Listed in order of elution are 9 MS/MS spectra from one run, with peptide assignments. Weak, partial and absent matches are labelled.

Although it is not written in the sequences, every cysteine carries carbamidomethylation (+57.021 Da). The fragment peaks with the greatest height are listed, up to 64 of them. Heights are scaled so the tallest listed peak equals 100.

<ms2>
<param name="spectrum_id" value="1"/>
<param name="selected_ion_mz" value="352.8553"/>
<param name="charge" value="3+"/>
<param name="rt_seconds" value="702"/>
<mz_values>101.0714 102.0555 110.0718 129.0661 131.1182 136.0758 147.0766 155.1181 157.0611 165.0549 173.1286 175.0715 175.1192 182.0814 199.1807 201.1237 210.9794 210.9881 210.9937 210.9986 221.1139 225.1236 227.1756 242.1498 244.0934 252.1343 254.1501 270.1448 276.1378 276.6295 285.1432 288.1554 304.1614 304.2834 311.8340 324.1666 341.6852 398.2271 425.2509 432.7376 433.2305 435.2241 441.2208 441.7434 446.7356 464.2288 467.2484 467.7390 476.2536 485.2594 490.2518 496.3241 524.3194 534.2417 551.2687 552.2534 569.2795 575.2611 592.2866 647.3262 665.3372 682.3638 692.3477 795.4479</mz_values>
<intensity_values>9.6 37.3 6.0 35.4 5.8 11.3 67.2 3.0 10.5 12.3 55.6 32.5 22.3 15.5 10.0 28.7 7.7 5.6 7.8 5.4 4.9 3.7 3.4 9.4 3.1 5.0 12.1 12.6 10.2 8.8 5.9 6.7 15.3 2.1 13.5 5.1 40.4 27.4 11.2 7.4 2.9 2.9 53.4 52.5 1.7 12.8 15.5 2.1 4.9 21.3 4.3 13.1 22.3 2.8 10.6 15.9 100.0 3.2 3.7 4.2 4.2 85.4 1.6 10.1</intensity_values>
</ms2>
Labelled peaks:
175.1192: y1
304.1614: y2
441.2208: y3
221.1139: y3(2+)
569.2795: y4
285.1432: y4(2+)
682.3638: y5
341.6852: y5(2+)
795.4479: y6
398.2271: y6(2+)
441.7434: y7(2+)
485.2594: y8(2+)
175.0715: b2
551.2687: y4-H2O
552.2534: y4-NH3
276.6295: y4-NH3(2+)
665.3372: y5-NH3
432.7376: y7-H2O(2+)
433.2305: y7-NH3(2+)
476.2536: y8-H2O(2+)
157.0611: b2-H2O
244.0934: b3-H2O
147.0766: a2
173.1286: int(SL-CO)
199.1807: int(LI-CO)
201.1237: int(SL)
227.1756: int(LI)
242.1498: int(IQ)
270.1448: int(SSL-H2O)
288.1554: int(SSL)
101.0714: imm. Q
110.0718: imm. H
Best candidate: SSSLIQHQ(deam)R
Match probability: 70%
Competing matches: SSSLLQHQ(deam)R (15%); SSSLIQHER (10%)

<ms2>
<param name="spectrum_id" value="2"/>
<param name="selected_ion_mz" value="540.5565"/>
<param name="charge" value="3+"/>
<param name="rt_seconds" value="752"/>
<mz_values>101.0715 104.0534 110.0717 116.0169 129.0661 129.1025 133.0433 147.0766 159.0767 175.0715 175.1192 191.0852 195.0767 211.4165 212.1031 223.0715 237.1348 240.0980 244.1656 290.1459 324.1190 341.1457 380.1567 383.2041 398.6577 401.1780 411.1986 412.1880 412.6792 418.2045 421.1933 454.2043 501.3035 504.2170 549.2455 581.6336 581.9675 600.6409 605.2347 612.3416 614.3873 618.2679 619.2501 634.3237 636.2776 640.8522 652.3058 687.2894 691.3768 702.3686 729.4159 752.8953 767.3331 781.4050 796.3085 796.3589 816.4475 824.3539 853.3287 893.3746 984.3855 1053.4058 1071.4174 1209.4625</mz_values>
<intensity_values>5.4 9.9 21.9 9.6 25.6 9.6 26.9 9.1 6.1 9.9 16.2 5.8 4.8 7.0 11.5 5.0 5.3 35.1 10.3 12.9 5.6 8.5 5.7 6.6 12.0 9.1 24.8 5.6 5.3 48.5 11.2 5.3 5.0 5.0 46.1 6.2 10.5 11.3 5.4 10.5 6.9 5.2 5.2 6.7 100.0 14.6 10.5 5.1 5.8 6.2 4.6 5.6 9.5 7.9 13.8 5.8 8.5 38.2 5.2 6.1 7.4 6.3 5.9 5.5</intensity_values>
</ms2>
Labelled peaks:
175.1192: y1
290.1459: y2
418.2045: y3
549.2455: y4
636.2776: y5
796.3085: y6
398.6577: y6(2+)
853.3287: y7
1209.4625: y11
605.2347: y11(2+)
175.0715: b2
411.1986: b4
652.3058: b7
767.3331: b8
824.3539: b9
412.6792: b9(2+)
984.3855: b10
1071.4174: b11
401.1780: y3-NH3
618.2679: y5-H2O
619.2501: y5-NH3
1053.4058: b11-H2O
147.0766: a2
383.2041: a4
796.3589: a9
237.1348: int(VH)
101.0715: imm. Q
104.0534: imm. M
110.0717: imm. H
133.0433: imm. C(cam)
Best candidate: SSVHPSGN(deam)GCSMQDR
Match probability: 99%
Precursor error: +0.8 ppm; Organism: Homo sapiens; Residues whose order the peaks leave open: V3-H4, P5-G7

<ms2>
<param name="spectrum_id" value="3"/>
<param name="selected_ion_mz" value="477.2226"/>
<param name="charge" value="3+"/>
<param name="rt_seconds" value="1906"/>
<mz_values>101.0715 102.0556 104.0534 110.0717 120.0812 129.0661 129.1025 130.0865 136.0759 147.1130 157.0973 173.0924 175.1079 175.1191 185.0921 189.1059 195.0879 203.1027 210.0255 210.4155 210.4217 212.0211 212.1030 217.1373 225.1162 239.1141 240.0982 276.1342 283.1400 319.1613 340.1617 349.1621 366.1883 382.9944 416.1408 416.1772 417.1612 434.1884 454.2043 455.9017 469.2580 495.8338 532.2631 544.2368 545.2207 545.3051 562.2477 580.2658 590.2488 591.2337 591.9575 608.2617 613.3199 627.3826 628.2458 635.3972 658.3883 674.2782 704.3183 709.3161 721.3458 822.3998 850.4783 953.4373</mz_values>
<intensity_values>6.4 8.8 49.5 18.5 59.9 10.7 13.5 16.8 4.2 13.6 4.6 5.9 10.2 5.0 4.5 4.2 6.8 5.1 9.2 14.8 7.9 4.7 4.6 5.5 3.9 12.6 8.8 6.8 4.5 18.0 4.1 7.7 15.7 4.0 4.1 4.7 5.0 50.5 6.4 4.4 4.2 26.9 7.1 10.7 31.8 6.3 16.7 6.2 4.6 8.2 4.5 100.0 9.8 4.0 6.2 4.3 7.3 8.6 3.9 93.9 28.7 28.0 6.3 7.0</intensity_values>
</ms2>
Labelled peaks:
147.1130: y1
319.1613: y3
434.1884: y4
562.2477: y5
709.3161: y6
822.3998: y7
953.4373: y8
195.0879: b2
349.1621: b4
239.1141: b5(2+)
608.2617: b6
721.3458: b7
129.1025: y1-H2O
130.0865: y1-NH3
416.1772: y4-H2O
417.1612: y4-NH3
544.2368: y5-H2O
545.2207: y5-NH3
590.2488: b6-H2O
591.2337: b6-NH3
704.3183: b7-NH3
580.2658: a6
212.1030: int(GPG)
276.1342: int(FQ)
283.1400: int(PGQ)
340.1617: int(GPGQ)
416.1408: int(QN(deam)GD)
101.0715: imm. Q
104.0534: imm. M
110.0717: imm. H
120.0812: imm. F
Best candidate: HGPGQMLFQN(deam)GDK
Match probability: 99%
Precursor error: +0.3 ppm; Organism: Homo sapiens; Residues whose order the peaks leave open: H1-G2, P3-G4, G11-D12

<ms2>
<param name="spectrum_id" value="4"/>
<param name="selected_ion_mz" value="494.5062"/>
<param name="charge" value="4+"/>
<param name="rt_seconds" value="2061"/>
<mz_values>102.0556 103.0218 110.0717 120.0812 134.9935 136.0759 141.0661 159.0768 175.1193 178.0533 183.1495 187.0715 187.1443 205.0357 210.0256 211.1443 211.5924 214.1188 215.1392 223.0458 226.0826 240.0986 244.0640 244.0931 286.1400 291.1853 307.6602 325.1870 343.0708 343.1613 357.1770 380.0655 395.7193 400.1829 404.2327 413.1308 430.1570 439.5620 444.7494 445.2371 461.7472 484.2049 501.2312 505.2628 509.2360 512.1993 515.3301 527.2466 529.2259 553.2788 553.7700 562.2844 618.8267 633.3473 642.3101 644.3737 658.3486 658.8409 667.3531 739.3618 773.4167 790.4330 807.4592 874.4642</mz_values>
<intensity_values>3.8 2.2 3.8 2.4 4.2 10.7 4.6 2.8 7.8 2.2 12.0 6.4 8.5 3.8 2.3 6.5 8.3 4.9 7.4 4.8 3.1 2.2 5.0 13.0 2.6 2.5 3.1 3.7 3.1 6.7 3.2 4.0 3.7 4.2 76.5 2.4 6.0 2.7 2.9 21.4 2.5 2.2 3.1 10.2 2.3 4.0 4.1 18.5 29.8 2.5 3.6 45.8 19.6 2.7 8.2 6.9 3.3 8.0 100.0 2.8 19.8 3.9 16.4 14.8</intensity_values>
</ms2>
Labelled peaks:
175.1193: y1
291.1853: y4(2+)
807.4592: y6
404.2327: y6(2+)
461.7472: y7(2+)
505.2628: y8(2+)
562.2844: y9(2+)
618.8267: y10(2+)
667.3531: y11(2+)
445.2371: y11(3+)
187.0715: b2
286.1400: b3
400.1829: b4
529.2259: b5
642.3101: b6
739.3618: b7
790.4330: y6-NH3
395.7193: y6-NH3(2+)
553.2788: y9-H2O(2+)
553.7700: y9-NH3(2+)
658.3486: y11-H2O(2+)
658.8409: y11-NH3(2+)
512.1993: b5-NH3
159.0768: a2
501.2312: a5
183.1495: int(IP-CO)
211.1443: int(IP)
214.1188: int(VN)
226.0826: int(NE-H2O)
244.0931: int(NE)
325.1870: int(PLN)
343.1613: int(VNE)
357.1770: int(NEI)
527.2466: int(PLNSD)
633.3473: int(PEIHR)
102.0556: imm. E
110.0717: imm. H
Best candidate: ADVNEIPLNSDPEIHRR
Match probability: 99%
Precursor error: +1.9 ppm; Organism: Homo sapiens; Residues whose order the peaks leave open: A1-D2, P12-E13, I14-R16

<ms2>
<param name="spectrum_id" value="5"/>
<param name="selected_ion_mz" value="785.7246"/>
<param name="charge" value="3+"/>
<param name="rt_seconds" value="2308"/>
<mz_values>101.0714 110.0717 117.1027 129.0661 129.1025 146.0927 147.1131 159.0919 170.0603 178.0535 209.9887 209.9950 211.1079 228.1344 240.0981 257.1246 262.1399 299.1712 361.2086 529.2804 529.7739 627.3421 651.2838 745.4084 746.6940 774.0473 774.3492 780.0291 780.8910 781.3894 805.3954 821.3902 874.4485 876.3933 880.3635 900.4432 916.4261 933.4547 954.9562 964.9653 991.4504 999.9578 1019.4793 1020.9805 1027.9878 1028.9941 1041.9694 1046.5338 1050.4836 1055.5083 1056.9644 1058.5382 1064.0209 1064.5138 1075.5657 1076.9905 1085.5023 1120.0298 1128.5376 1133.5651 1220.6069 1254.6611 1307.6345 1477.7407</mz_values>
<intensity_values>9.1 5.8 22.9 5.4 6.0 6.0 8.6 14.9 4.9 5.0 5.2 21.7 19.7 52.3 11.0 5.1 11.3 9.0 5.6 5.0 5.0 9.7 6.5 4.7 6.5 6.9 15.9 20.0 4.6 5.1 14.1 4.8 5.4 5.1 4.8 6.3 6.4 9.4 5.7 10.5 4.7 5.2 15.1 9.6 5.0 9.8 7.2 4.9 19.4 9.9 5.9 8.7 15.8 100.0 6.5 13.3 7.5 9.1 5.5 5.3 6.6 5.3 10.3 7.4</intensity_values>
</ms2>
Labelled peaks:
147.1131: y1
262.1399: y2
361.2086: y3
805.3954: y7
933.4547: y8
1046.5338: y9
1133.5651: y10
1220.6069: y11
1307.6345: y12
1477.7407: y14
900.4432: y17(2+)
964.9653: y18(2+)
1028.9941: y19(2+)
1064.5138: y20(2+)
1128.5376: y21(2+)
228.1344: b2
299.1712: b3
129.1025: y1-H2O
916.4261: y8-NH3
1055.5083: y20-H2O(2+)
1120.0298: y21-NH3(2+)
211.1079: b2-NH3
101.0714: imm. Q
110.0717: imm. H
Best candidate: VQAQENAHGLSSSLQSN(deam)ELVDK
Match probability: 99%
Precursor error: +7.2 ppm; Organism: Homo sapiens; Residues whose order the peaks leave open: N6-H8, G9-L10, S16-L19

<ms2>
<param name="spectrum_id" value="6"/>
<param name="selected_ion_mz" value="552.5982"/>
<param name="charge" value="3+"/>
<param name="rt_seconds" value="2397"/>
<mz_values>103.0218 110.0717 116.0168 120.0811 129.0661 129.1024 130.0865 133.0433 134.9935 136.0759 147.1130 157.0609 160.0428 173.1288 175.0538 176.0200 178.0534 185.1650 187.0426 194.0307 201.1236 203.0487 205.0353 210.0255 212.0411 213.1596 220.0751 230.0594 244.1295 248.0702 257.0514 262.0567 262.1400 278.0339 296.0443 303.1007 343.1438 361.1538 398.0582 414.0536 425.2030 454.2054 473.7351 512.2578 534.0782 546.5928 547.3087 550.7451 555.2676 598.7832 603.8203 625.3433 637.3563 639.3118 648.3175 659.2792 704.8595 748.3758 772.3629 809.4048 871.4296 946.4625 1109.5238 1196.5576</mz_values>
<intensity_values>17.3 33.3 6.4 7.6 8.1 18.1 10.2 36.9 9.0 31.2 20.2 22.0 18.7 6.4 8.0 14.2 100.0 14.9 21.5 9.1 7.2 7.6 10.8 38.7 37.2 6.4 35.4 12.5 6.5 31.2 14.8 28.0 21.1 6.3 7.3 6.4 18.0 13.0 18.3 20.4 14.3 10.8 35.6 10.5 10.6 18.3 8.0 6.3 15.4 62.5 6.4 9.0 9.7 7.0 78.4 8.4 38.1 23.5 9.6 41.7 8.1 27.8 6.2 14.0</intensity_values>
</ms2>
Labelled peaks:
147.1130: y1
262.1400: y2
425.2030: y3
637.3563: y5
809.4048: y7
946.4625: y8
473.7351: y8(2+)
1109.5238: y9
555.2676: y9(2+)
1196.5576: y10
598.7832: y10(2+)
648.3175: y11(2+)
704.8595: y12(2+)
748.3758: y13(2+)
248.0702: b2
361.1538: b3
129.1024: y1-H2O
130.0865: y1-NH3
244.1295: y2-H2O
639.3118: y11-H2O(2+)
230.0594: b2-H2O
343.1438: b3-H2O
550.7451: b10-H2O(2+)
133.0433: a1
220.0751: a2
546.5928: prec-H2O(3+)
173.1288: int(SI-CO)
185.1650: int(IV-CO)
201.1236: int(SI)
213.1596: int(IV)
110.0717: imm. H
136.0759: imm. Y
Best candidate: CSIVSYHGN(deam)VLYDK
Match probability: 99%
Precursor error: +4.0 ppm; Organism: Homo sapiens; Residues whose order the peaks leave open: G8-N9, V10-L11

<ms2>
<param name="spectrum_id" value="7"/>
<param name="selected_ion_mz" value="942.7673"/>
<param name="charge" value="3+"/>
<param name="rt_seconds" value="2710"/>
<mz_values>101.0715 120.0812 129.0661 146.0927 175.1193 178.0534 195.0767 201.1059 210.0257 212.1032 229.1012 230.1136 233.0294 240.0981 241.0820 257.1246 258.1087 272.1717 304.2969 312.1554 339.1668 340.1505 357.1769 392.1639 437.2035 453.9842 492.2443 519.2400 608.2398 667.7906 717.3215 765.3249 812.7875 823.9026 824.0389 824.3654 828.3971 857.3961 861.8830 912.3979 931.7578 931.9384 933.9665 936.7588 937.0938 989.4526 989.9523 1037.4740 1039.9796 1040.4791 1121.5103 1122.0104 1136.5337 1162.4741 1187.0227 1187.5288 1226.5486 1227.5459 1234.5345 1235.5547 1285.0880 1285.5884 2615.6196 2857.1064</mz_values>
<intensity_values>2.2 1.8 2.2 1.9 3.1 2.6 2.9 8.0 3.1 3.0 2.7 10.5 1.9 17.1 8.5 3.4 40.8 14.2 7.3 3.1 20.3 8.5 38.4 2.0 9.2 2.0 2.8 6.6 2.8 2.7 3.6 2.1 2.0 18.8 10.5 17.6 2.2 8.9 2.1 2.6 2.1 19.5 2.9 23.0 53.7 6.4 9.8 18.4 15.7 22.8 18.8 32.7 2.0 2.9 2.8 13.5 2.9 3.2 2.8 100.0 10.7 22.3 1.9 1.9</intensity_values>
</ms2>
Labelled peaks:
175.1193: y1
272.1717: y2
1037.4740: y9
519.2400: y9(2+)
1136.5337: y10
823.9026: y14(2+)
931.9384: y16(2+)
989.4526: y17(2+)
1039.9796: y18(2+)
1121.5103: y19(2+)
1187.0227: y20(2+)
1235.5547: y21(2+)
824.0389: y21(3+)
1285.0880: y22(2+)
258.1087: b2
357.1769: b3
717.3215: b12(2+)
1226.5486: y21-H2O(2+)
240.0981: b2-H2O
241.0820: b2-NH3
339.1668: b3-H2O
340.1505: b3-NH3
437.2035: b4-NH3
1162.4741: b10-H2O
101.0715: a1
230.1136: a2
936.7588: prec-H2O(3+)
937.0938: prec-NH3(3+)
201.1059: int(PM-CO)
229.1012: int(PM)
392.1639: int(PMY)
608.2398: int(PMYTD)
989.9523: y17(2+) 13C
1040.4791: y18(2+) 13C
1122.0104: y19(2+) 13C
1285.5884: y22(2+) 13C
Best candidate: QEVPMYTDSEPRQEVPMYTGSEPR
Match probability: 99%
Precursor error: +5.8 ppm; Organism: Homo sapiens; Residues whose order the peaks leave open: Q1-E2, S9-E10, P11-R12, Q13-E14, P16-E22

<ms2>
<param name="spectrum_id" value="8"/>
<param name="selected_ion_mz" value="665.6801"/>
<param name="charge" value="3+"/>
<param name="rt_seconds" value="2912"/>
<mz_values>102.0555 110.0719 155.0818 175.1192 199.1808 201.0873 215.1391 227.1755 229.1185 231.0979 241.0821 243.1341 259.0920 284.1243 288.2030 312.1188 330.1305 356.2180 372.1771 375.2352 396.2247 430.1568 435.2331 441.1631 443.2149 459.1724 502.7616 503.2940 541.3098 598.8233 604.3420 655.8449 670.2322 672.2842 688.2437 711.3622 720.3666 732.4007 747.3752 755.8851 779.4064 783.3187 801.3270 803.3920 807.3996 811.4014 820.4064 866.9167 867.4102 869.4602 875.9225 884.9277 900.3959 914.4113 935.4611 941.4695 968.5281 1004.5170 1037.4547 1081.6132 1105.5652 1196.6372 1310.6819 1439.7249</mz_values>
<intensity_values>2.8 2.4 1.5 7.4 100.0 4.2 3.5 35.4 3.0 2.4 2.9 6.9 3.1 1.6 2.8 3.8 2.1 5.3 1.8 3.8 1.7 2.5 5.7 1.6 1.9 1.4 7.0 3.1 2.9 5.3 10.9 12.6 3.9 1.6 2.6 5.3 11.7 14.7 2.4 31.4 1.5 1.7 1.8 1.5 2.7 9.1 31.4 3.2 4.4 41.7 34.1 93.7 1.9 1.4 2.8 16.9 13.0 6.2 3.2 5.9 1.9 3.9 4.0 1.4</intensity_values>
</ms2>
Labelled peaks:
175.1192: y1
288.2030: y2
375.2352: y3
503.2940: y4
604.3420: y5
732.4007: y6
869.4602: y7
435.2331: y7(2+)
968.5281: y8
1081.6132: y9
541.3098: y9(2+)
1196.6372: y10
598.8233: y10(2+)
1310.6819: y11
655.8449: y11(2+)
1439.7249: y12
720.3666: y12(2+)
755.8851: y13(2+)
820.4064: y14(2+)
884.9277: y15(2+)
941.4695: y16(2+)
227.1755: b2
356.2180: b3
914.4113: b8
711.3622: y12-H2O(2+)
747.3752: y13-NH3(2+)
811.4014: y14-H2O(2+)
875.9225: y15-H2O(2+)
199.1808: a2
201.0873: int(EA)
215.1391: int(IE-CO)
229.1185: int(DL)
231.0979: int(EE-CO)
241.0821: int(EE-H2O)
243.1341: int(IE)
259.0920: int(EE)
312.1188: int(EEA-H2O)
330.1305: int(EEA)
372.1771: int(IEE)
430.1568: int(AEND)
443.2149: int(IEEA)
459.1724: int(EEAE)
102.0555: imm. E
110.0719: imm. H
Best candidate: IIEEAENDLVHQTQSLR
Match probability: 99%
Precursor error: +5.8 ppm; Organism: Homo sapiens; Residues whose order the peaks leave open: none
Likely also present: GPAGLQGFEGELR, 2+, precursor 665.85. Ions: b2 155.0818, b5 396.2247, y7 807.3996, y8 935.4611, y10 1105.5652

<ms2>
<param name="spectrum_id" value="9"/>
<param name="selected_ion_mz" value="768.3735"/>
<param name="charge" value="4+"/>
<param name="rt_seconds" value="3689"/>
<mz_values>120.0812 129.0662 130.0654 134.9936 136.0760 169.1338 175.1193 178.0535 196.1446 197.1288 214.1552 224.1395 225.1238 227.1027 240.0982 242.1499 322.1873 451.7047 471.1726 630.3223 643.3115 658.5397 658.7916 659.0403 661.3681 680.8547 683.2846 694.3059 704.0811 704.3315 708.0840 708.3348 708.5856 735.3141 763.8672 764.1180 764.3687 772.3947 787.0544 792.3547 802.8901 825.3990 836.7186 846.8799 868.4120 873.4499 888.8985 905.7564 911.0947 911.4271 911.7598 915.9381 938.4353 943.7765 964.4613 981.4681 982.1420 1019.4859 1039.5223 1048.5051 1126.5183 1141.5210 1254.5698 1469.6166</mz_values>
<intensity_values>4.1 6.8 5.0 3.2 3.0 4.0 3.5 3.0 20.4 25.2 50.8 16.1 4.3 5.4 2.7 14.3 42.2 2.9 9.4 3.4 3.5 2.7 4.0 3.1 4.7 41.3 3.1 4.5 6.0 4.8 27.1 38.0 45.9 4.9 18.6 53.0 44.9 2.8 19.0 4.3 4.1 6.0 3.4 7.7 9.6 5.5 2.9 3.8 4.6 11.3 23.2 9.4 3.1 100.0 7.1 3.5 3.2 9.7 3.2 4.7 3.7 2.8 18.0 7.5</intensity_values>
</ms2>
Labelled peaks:
175.1193: y1
322.1873: y2
792.3547: y6
680.8547: y10(2+)
802.8901: y12(2+)
915.9381: y14(2+)
964.4613: y15(2+)
643.3115: y15(3+)
787.0544: y18(3+)
825.3990: y19(3+)
868.4120: y20(3+)
911.4271: y21(3+)
943.7765: y22(3+)
708.0840: y22(4+)
981.4681: y23(3+)
242.1499: b2
1019.4859: y16-H2O(2+)
224.1395: b2-H2O
225.1238: b2-NH3
694.3059: b6-H2O
1126.5183: b9-NH3
846.8799: b14-H2O(2+)
214.1552: a2
763.8672: prec-H2O(4+)
764.1180: prec-NH3(4+)
227.1027: int(PE)
471.1726: int(PEED)
120.0812: imm. F
708.3348: y22(4+) 13C
708.5856: y22(4+) 13C2
764.3687: prec-NH3(4+) 13C
911.7598: y21(3+) 13C
Best candidate: QLPEEDFRQPPEEDLRWLPEEDFR
Match probability: 99%
Precursor error: +5.9 ppm; Organism: Homo sapiens; Residues whose order the peaks leave open: F7-Q9, P11-E12, E13-D14, L15-L18, P19-D22

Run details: The biological material was derived from Homo sapiens. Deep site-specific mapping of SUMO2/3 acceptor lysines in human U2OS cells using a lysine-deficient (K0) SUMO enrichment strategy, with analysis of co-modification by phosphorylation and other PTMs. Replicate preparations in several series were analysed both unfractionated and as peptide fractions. The proteins underwent trypsin digestion. How were the ions fragmented? By HCD.